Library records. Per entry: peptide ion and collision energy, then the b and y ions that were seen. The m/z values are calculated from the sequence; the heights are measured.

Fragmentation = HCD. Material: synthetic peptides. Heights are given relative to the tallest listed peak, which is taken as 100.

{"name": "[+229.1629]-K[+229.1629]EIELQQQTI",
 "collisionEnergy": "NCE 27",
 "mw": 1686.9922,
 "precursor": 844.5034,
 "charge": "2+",
 "data": [[132.10, 2, "y1"], [233.15, 7, "y2"], [361.21, 6, "y3"], [489.27, 6, "y4"], [536.34, 7, "b5++"], [587.43, 4, "b1"], [600.37, 22, "b6++"], [617.33, 3, "y5"], [664.40, 49, "b7++"], [716.47, 5, "b2"], [728.43, 100, "b8++"], [730.41, 3, "y6"], [778.96, 76, "b9++"], [829.55, 6, "b3"], [958.60, 10, "b4"], [1071.68, 9, "b5"], [1199.74, 18, "b6"], [1327.80, 9, "b7"], [1455.86, 2, "b8"]]}

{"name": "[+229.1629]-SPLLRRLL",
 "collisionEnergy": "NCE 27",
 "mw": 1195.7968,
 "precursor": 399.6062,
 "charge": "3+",
 "data": [[132.10, 27, "y1"], [245.19, 9, "y2"], [279.20, 4, "y4++"], [317.20, 100, "b1"], [335.74, 5, "y5++"], [398.77, 16, "b5++"], [401.29, 22, "y3"], [414.26, 17, "b2"], [440.81, 24, "y7++"], [476.82, 19, "b6++"], [527.34, 86, "b3"], [640.42, 6, "b4"]]}

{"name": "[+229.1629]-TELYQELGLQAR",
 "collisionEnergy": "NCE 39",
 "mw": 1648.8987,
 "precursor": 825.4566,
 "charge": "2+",
 "data": [[175.12, 65, "y1"], [246.16, 16, "y2"], [331.22, 40, "b1"], [374.21, 12, "y3"], [460.26, 100, "b2"], [487.30, 7, "y4"], [544.32, 24, "y5"], [573.34, 74, "b3"], [657.40, 50, "y6"], [736.41, 51, "b4"], [786.45, 15, "y7"], [864.47, 42, "b5"], [914.51, 27, "y8"], [993.51, 52, "b6"], [1077.57, 36, "y9"], [1106.59, 16, "b7"], [1163.61, 33, "b8"], [1190.65, 29, "y10"], [1276.70, 8, "b9"], [1319.70, 19, "y11"], [1404.76, 3, "b10"], [1475.79, 7, "b11"]]}

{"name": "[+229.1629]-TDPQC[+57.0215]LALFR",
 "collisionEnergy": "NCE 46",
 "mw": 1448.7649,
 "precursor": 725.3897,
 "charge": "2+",
 "data": [[175.12, 49, "y1"], [322.19, 10, "y2"], [331.22, 22, "b1"], [435.27, 5, "y3"], [446.24, 100, "b2"], [506.31, 8, "y4"], [543.30, 5, "b3"], [619.39, 5, "y5"], [671.36, 28, "b4"], [779.42, 4, "y6"], [831.39, 18, "b5"], [907.48, 2, "y7"], [944.47, 7, "b6"], [1004.53, 49, "y8"], [1015.51, 4, "b7"]]}

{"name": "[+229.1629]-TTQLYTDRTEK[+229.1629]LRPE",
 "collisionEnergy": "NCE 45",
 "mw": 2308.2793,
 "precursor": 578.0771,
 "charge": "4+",
 "data": [[148.06, 4, "y1"], [245.11, 76, "y2"], [331.22, 31, "b1"], [401.21, 9, "y3"], [419.92, 22, "y8+++"], [432.27, 57, "b2"], [436.28, 13, "y5++"], [500.80, 6, "y6++"], [514.30, 8, "y4"], [551.33, 20, "y7++"], [560.32, 100, "b3"], [583.99, 3, "y12+++"], [604.83, 4, "b8++"], [626.68, 2, "y13+++"], [629.38, 15, "y8++"], [637.03, 5, "b12+++"], [660.36, 7, "y14+++"], [673.41, 34, "b4"], [686.89, 2, "y9++"], [689.07, 1, "b13+++"], [719.87, 6, "b10++"], [737.41, 4, "y10++"], [818.95, 5, "y11++"], [836.47, 6, "b5"], [871.56, 2, "y5"], [875.49, 7, "y12++"], [937.52, 2, "b6"], [939.52, 3, "y13++"], [990.04, 6, "y14++"], [1052.55, 4, "b7"], [1101.65, 2, "y7"]]}

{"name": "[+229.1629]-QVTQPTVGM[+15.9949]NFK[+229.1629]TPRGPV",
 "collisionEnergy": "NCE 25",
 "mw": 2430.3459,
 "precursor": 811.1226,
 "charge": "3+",
 "data": [[215.14, 10, "y2"], [272.16, 8, "y3"], [358.23, 96, "b1"], [457.30, 73, "b2"], [525.31, 44, "y5"], [558.34, 27, "b3"], [565.85, 10, "y8++"], [622.87, 17, "y9++"], [626.36, 23, "y6"], [686.40, 100, "b4"], [696.39, 8, "y10++"], [724.90, 52, "y11++"], [774.43, 21, "y12++"], [873.48, 96, "y14++"], [884.50, 12, "b6"], [903.50, 38, "b12++"], [937.51, 12, "y15++"], [954.03, 42, "b13++"], [988.04, 69, "y16++"], [1037.57, 48, "y17++"]]}

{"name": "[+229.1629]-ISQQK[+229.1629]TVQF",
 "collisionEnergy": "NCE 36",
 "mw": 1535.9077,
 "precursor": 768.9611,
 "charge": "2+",
 "data": [[166.09, 4, "y1"], [294.14, 4, "y2"], [343.25, 55, "b1"], [430.29, 24, "b2"], [522.33, 47, "b5++"], [558.34, 30, "b3"], [572.86, 100, "b6++"], [622.39, 70, "b7++"], [686.42, 100, "b8++"], [851.52, 23, "y5"], [979.58, 14, "y6"], [1043.66, 9, "b5"], [1107.64, 11, "y7"], [1144.71, 7, "b6"], [1194.67, 48, "y8"], [1243.78, 5, "b7"]]}

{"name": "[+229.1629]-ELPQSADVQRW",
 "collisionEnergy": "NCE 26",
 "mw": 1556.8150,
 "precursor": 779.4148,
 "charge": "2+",
 "data": [[205.10, 3, "y1"], [359.21, 61, "b1"], [472.30, 91, "b2"], [489.26, 4, "y3"], [588.33, 88, "y4"], [677.37, 37, "b10++"], [697.41, 9, "b4"], [703.35, 6, "y5"], [784.44, 8, "b5"], [855.48, 10, "b6"], [861.42, 10, "y7"], [970.50, 87, "b7"], [1069.57, 19, "b8"], [1086.53, 100, "y9"], [1197.63, 13, "b9"], [1199.62, 32, "y10"]]}

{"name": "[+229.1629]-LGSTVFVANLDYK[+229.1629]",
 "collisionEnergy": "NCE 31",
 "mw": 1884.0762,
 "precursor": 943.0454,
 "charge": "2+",
 "data": [[343.25, 24, "b1"], [376.28, 23, "y1"], [400.28, 10, "b2"], [487.31, 13, "b3"], [539.34, 100, "y2"], [588.36, 25, "b4"], [654.37, 17, "y3"], [687.42, 34, "b5"], [767.45, 9, "y4"], [834.49, 36, "b6"], [881.49, 18, "y5"], [933.56, 33, "b7"], [952.53, 32, "y6"], [1004.60, 17, "b8"], [1051.60, 16, "y7"], [1118.64, 11, "b9"], [1198.67, 25, "y8"], [1231.72, 7, "b10"], [1297.74, 8, "y9"], [1346.75, 37, "b11"], [1398.78, 5, "y10"], [1485.82, 4, "y11"], [1509.82, 4, "b12"], [1542.84, 13, "y12"]]}

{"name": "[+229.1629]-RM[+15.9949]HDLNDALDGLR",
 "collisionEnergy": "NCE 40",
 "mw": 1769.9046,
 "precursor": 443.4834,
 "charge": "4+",
 "data": [[175.12, 84, "y1"], [193.64, 1, "b1++"], [262.47, 13, "b4+++"], [267.16, 1, "b2++"], [288.20, 7, "y2"], [335.69, 4, "b3++"], [338.18, 4, "b6+++"], [345.22, 100, "y3"], [386.27, 7, "b1"], [393.20, 51, "b4++"], [449.74, 9, "b5++"], [460.25, 72, "y4"], [506.76, 17, "b6++"], [564.28, 46, "b7++"], [573.34, 32, "y5"], [599.80, 3, "b8++"], [644.37, 3, "y6"]]}

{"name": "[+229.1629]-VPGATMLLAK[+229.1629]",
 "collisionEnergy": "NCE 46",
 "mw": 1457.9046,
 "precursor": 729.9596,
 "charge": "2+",
 "data": [[329.24, 100, "b1"], [376.28, 58, "y1"], [426.29, 2, "b2"], [447.31, 60, "y2"], [483.31, 8, "b3"], [554.35, 9, "b4"], [560.40, 36, "y3"], [655.40, 14, "b5"], [673.48, 18, "y4"], [786.44, 10, "b6"], [804.52, 7, "y5"], [899.52, 4, "b7"], [905.57, 4, "y6"], [976.61, 1, "y7"], [1033.63, 2, "y8"], [1130.68, 7, "y9"]]}

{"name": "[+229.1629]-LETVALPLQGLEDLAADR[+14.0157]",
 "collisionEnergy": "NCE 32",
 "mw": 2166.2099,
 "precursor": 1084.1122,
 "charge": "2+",
 "data": [[189.13, 63, "y1"], [304.16, 3, "y2"], [343.25, 31, "b1"], [375.20, 4, "y3"], [446.24, 5, "y4"], [472.30, 41, "b2"], [559.32, 47, "y5"], [573.34, 38, "b3"], [656.35, 2, "y12++"], [672.41, 50, "b4"], [674.35, 8, "y6"], [743.45, 93, "b5"], [803.39, 3, "y7"], [856.53, 100, "b6"], [916.47, 2, "y8"], [953.59, 2, "b7"], [973.49, 9, "y9"], [1066.67, 4, "b8"], [1101.55, 3, "y10"], [1194.73, 3, "b9"], [1214.64, 2, "y11"], [1251.75, 1, "b10"], [1311.69, 44, "y12"], [1424.77, 6, "y13"], [1495.81, 9, "y14"], [1608.90, 2, "b13"], [1695.93, 2, "y16"]]}

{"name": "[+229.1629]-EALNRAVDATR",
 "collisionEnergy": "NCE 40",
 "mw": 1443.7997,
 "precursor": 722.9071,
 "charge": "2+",
 "data": [[175.12, 71, "y1"], [276.17, 6, "y2"], [347.20, 100, "y3"], [359.21, 32, "b1"], [394.72, 1, "y7++"], [407.24, 8, "b5++"], [430.25, 29, "b2"], [442.76, 2, "b6++"], [451.74, 1, "y8++"], [462.23, 6, "y4"], [508.29, 2, "y9++"], [543.33, 21, "b3"], [543.80, 15, "y10++"], [549.81, 33, "b8++"], [561.30, 4, "y5"], [585.33, 3, "b9++"], [632.34, 11, "y6"], [635.85, 6, "b10++"], [657.38, 12, "b4"], [813.48, 5, "b5"], [884.52, 2, "b6"], [983.58, 2, "b7"], [1098.61, 24, "b8"], [1270.70, 6, "b10"]]}

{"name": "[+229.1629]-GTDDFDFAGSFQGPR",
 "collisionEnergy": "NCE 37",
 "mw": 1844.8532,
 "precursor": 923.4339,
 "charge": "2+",
 "data": [[175.12, 9, "y1"], [272.17, 10, "y2"], [287.19, 15, "b1"], [329.19, 13, "y3"], [388.24, 10, "b2"], [457.25, 8, "y4"], [503.27, 58, "b3"], [604.32, 6, "y5"], [618.29, 82, "b4"], [691.35, 5, "y6"], [748.37, 13, "y7"], [765.36, 9, "b5"], [819.41, 15, "y8"], [880.39, 87, "b6"], [966.48, 100, "y9"], [1027.46, 21, "b7"], [1081.51, 12, "y10"], [1098.49, 15, "b8"], [1155.52, 11, "b9"], [1228.57, 52, "y11"], [1242.55, 13, "b10"], [1343.60, 36, "y12"], [1389.62, 5, "b11"], [1458.63, 7, "y13"], [1517.67, 6, "b12"], [1559.68, 5, "y14"], [1574.70, 2, "b13"]]}